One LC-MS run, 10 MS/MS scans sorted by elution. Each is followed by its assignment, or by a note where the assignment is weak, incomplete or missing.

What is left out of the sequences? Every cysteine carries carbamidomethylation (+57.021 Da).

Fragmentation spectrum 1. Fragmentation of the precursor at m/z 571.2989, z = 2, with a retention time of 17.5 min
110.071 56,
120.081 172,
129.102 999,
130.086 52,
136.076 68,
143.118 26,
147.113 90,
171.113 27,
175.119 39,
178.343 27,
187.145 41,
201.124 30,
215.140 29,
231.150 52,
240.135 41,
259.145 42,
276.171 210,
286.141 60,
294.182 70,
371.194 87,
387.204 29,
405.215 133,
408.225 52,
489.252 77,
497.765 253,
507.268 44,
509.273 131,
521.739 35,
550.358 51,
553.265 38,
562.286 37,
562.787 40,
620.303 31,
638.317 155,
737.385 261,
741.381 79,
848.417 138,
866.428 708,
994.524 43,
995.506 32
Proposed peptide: FKEVETNFK
Confidence: confident
Calculated monoisotopic mass: 1140.5815 Da
Cleavages seen: 8 of 8
Identified fragments: [(147.113, "y1"), (294.182, "y2"), (408.225, "y3"), (509.273, "y4"), (638.317, "y5"), (737.385, "y6"), (866.428, "y7"), (994.524, "y8"), (497.765, "y8++"), (276.171, "b2"), (405.215, "b3"), (848.417, "b7"), (129.102, "y1-H2O"), (130.086, "y1-NH3"), (620.303, "y5-H2O"), (489.252, "y8-NH3++"), (259.145, "b2-NH3"), (387.204, "b3-H2O"), (562.787, "precursor-NH3++"), (120.081, "imm F")]

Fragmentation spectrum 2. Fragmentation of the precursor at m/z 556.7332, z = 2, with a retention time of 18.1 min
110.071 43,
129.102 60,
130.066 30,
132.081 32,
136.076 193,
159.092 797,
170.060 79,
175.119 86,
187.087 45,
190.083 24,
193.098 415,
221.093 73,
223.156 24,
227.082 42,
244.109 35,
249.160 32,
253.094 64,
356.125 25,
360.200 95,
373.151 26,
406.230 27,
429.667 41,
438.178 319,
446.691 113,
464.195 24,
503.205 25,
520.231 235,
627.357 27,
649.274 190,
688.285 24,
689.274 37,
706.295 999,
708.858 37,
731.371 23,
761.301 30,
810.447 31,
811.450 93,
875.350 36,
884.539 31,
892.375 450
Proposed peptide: GYWGECGQR
Confidence: confident
Calculated monoisotopic mass: 1111.4505 Da
Cleavages seen: 6 of 8
Identified fragments: [(175.119, "y1"), (360.200, "y3"), (520.231, "y4"), (649.274, "y5"), (706.295, "y6"), (892.375, "y7"), (446.691, "y7++"), (221.093, "b2"), (464.195, "b4"), (503.205, "y4-NH3"), (688.285, "y6-H2O"), (689.274, "y6-NH3"), (875.350, "y7-NH3"), (438.178, "y7-NH3++"), (193.098, "a2"), (244.109, "internal WG"), (373.151, "internal WGE"), (136.076, "imm Y"), (159.092, "imm W")]

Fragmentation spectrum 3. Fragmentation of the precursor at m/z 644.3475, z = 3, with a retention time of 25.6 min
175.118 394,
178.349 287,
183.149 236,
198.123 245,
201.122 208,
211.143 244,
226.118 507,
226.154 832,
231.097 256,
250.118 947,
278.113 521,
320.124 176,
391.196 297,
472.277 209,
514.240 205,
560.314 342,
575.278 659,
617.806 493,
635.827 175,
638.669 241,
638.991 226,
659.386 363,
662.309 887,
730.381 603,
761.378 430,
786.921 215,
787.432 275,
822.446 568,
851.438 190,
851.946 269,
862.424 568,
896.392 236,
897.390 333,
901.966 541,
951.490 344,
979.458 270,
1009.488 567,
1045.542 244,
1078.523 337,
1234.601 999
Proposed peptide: KTELPKPQFTVSPSTDR
Confidence: confident
Calculated monoisotopic mass: 1930.0160 Da
Cleavages seen: 12 of 16
Identified fragments: [(175.118, "y1"), (391.196, "y3"), (575.278, "y5"), (662.309, "y6"), (761.378, "y7"), (862.424, "y8"), (1009.488, "y9"), (1234.601, "y11"), (617.806, "y11++"), (730.381, "y13++"), (786.921, "y14++"), (851.438, "y15++"), (901.966, "y16++"), (472.277, "b4"), (638.669, "precursor-NH3+++"), (183.149, "internal LP-CO"), (198.123, "internal PQ-CO"), (201.122, "internal TV"), (211.143, "internal LP"), (226.118, "internal PQ"), (226.154, "internal PK"), (231.097, "internal TE"), (851.946, "y15++ M+1")]

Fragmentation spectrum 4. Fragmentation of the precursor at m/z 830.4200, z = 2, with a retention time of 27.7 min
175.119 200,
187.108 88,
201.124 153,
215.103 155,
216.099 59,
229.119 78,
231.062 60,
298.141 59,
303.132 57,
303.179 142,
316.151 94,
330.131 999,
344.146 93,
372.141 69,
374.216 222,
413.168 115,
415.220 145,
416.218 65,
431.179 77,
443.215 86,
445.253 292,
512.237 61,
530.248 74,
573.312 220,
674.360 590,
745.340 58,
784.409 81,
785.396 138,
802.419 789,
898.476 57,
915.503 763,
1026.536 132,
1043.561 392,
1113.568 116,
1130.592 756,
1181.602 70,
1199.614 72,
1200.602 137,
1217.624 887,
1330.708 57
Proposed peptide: VDDLSSQLQTQAAQR
Confidence: confident
Calculated monoisotopic mass: 1658.8224 Da
Cleavages seen: 13 of 14
Identified fragments: [(175.119, "y1"), (303.179, "y2"), (374.216, "y3"), (445.253, "y4"), (573.312, "y5"), (674.360, "y6"), (802.419, "y7"), (915.503, "y8"), (1043.561, "y9"), (1130.592, "y10"), (1217.624, "y11"), (1330.708, "y12"), (215.103, "b2"), (330.131, "b3"), (443.215, "b4"), (530.248, "b5"), (745.340, "b7"), (784.409, "y7-H2O"), (785.396, "y7-NH3"), (898.476, "y8-NH3"), (1026.536, "y9-NH3"), (1113.568, "y10-NH3"), (1199.614, "y11-H2O"), (1200.602, "y11-NH3"), (512.237, "b5-H2O"), (187.108, "a2"), (415.220, "a4"), (201.124, "internal LS"), (216.099, "internal SQ"), (229.119, "internal DL"), (231.062, "internal DD"), (298.141, "internal DLS-H2O"), (303.132, "internal SSQ"), (316.151, "internal DLS"), (344.146, "internal DDL"), (416.218, "internal LSSQ"), (431.179, "internal DDLS")]

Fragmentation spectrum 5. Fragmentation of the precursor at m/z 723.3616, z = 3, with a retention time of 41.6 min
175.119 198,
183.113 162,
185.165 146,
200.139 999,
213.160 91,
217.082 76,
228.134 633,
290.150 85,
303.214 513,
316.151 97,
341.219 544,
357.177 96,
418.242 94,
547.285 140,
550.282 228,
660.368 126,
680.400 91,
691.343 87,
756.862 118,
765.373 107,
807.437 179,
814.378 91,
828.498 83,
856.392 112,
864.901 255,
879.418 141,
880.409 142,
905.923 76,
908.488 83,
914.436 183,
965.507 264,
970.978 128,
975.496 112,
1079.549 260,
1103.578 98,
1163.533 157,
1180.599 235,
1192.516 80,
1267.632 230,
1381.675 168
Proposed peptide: NLLVTDMNSTNGTFIEDKR
Confidence: confident
Calculated monoisotopic mass: 2167.0579 Da
Cleavages seen: 17 of 18
Identified fragments: [(175.119, "y1"), (303.214, "y2"), (418.242, "y3"), (547.285, "y4"), (660.368, "y5"), (807.437, "y6"), (908.488, "y7"), (965.507, "y8"), (1079.549, "y9"), (1180.599, "y10"), (1267.632, "y11"), (1381.675, "y12"), (691.343, "y12++"), (756.862, "y13++"), (814.378, "y14++"), (864.901, "y15++"), (914.436, "y16++"), (970.978, "y17++"), (228.134, "b2"), (341.219, "b3"), (856.392, "y15-NH3++"), (905.923, "y16-NH3++"), (200.139, "a2"), (185.165, "internal LV-CO"), (213.160, "internal LV"), (217.082, "internal TD"), (316.151, "internal VTD")]

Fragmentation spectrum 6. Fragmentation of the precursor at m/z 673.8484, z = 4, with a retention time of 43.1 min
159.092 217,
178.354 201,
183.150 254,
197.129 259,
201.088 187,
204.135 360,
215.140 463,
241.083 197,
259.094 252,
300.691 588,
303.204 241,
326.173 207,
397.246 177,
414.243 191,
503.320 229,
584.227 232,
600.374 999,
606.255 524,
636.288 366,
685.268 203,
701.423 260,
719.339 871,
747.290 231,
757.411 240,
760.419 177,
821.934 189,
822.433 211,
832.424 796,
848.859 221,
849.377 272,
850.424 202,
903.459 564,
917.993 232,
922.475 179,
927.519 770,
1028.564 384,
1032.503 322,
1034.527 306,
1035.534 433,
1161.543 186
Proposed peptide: EIDEHLLAEEEEVKTPETPSLVGK
Confidence: fairly confident
Calculated monoisotopic mass: 2691.3491 Da
Cleavages seen: 9 of 23
Identified fragments: [(204.135, "y2"), (303.204, "y3"), (503.320, "y5"), (600.374, "y6"), (300.691, "y6++"), (701.423, "y7"), (927.519, "y9"), (1028.564, "y10"), (757.411, "y14++"), (821.934, "y15++"), (606.255, "b5-H2O"), (719.339, "b6-H2O"), (832.424, "b7-H2O"), (903.459, "b8-H2O"), (1032.503, "b9-H2O"), (1161.543, "b10-H2O"), (215.140, "a2"), (201.088, "internal AE"), (241.083, "internal EE-H2O"), (259.094, "internal EE"), (397.246, "internal PSLV"), (822.433, "y15++ M+1")]

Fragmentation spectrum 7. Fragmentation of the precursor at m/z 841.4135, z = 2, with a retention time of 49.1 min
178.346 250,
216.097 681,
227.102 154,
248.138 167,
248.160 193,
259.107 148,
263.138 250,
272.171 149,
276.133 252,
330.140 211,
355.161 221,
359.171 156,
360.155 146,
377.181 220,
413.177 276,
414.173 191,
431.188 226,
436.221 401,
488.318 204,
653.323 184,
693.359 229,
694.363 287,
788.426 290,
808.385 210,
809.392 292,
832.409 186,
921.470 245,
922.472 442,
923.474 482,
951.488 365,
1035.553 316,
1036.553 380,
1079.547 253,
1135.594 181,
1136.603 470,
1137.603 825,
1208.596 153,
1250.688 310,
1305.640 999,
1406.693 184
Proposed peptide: QFTPEQYANDLISR
Confidence: confident
Calculated monoisotopic mass: 1680.8107 Da
Cleavages seen: 7 of 13
Identified fragments: [(488.318, "y4"), (788.426, "y7"), (951.488, "y8"), (1079.547, "y9"), (1208.596, "y10"), (1305.640, "y11"), (653.323, "y11++"), (1406.693, "y12"), (276.133, "b2"), (377.181, "b3"), (259.107, "b2-NH3"), (359.171, "b3-H2O"), (360.155, "b3-NH3"), (248.138, "a2"), (832.409, "precursor-H2O++"), (355.161, "internal PEQ")]
Looks chimeric with: TNNTLTIIDSGIGMTK, charge 2, m/z 839.94; its peaks: b2 216.097, y2 248.160, b3 330.140, b4 431.188, y4 436.221, y7 693.359, y8 808.385, y9 921.470, y11 1135.594

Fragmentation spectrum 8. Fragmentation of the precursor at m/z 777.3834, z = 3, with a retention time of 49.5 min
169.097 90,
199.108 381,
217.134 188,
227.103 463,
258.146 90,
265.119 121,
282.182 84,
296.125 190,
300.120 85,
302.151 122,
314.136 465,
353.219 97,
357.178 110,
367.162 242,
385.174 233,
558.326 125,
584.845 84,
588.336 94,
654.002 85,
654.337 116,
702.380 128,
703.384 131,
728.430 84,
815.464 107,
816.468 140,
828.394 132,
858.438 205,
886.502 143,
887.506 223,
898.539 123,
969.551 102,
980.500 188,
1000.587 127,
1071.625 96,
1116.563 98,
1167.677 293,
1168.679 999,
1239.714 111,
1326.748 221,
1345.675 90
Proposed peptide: [Gln->pyro-Glu]-QTSAPFGLEAGTAFELKEEGHK
Confidence: tentative
Identified fragments: [(1116.563, "y9"), (1345.675, "y12"), (858.438, "y16++"), (980.500, "y18++"), (300.120, "b3")]

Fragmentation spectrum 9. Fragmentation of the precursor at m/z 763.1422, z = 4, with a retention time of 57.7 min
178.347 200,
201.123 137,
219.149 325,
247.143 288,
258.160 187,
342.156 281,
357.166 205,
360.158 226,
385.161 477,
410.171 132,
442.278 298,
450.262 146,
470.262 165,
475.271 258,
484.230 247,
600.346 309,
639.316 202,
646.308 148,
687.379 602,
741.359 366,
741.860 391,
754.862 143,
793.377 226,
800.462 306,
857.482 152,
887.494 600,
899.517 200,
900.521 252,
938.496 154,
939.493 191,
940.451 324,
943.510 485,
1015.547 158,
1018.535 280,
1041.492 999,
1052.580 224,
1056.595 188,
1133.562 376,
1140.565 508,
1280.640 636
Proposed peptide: WVPDSDVITQALEEKYPEPPLATPPEK
Confidence: tentative
Identified fragments: [(470.262, "y4"), (475.271, "y9++"), (258.160, "a2")]
Looks chimeric with: VFFDMSLSGTPIGR, charge 2, m/z 763.89; its peaks: b2 247.143, y4 442.278, y6 600.346, y7 687.379, y8 800.462, y9 887.494, y10 1018.535, y11 1133.562

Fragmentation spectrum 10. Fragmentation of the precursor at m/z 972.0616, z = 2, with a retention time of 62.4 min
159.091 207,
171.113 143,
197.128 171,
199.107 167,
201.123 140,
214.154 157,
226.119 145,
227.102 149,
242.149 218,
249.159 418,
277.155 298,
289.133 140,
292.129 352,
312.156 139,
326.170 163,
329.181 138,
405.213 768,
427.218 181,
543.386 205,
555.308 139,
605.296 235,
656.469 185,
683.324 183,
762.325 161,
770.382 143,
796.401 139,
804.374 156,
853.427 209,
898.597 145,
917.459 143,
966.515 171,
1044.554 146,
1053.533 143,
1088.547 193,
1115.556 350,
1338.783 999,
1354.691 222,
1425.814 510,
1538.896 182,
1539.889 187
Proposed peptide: LYQLSPVEDLELGLLLK
Confidence: fairly confident
Calculated monoisotopic mass: 1942.1027 Da
Cleavages seen: 7 of 16
Identified fragments: [(543.386, "y5"), (656.469, "y6"), (898.597, "y8"), (1338.783, "y12"), (1425.814, "y13"), (1538.896, "y14"), (277.155, "b2"), (405.213, "b3"), (249.159, "a2"), (171.113, "internal LG"), (197.128, "internal PV"), (201.123, "internal LS"), (214.154, "internal QL-CO"), (242.149, "internal QL"), (292.129, "internal YQ"), (326.170, "internal PVE"), (329.181, "internal QLS"), (683.324, "internal PVEDLE"), (1539.889, "y14 M+1")]

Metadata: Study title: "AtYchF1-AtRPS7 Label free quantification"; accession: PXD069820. The biological source of the sample is Arabidopsis thaliana. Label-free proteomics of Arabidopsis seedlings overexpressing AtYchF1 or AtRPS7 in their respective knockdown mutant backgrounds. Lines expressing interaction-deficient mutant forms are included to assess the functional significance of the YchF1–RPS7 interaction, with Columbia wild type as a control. Conditions of this sample: material: whole seedlings; time: 11 days old. The digestion used trypsin. These are HCD spectra acquired on Orbitrap Fusion Lumos.